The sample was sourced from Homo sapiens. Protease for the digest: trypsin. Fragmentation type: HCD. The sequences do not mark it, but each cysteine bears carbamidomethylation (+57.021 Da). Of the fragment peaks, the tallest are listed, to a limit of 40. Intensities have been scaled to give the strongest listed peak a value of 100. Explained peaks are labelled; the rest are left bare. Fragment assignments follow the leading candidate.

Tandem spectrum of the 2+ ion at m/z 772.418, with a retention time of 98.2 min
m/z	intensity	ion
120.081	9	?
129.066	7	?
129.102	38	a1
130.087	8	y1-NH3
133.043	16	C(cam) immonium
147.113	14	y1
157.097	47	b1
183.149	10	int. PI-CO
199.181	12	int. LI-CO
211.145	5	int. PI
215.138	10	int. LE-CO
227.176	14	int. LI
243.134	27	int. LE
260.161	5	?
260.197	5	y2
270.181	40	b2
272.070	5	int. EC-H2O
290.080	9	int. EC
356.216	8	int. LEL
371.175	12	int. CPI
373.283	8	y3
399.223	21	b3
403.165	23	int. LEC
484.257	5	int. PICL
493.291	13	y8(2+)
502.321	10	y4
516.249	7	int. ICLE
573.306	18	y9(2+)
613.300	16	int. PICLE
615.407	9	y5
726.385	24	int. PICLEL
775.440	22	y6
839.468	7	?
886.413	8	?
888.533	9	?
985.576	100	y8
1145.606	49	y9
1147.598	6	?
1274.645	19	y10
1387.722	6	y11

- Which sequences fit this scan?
  1) (+43.01)-ILECPICLELIK, probability 99%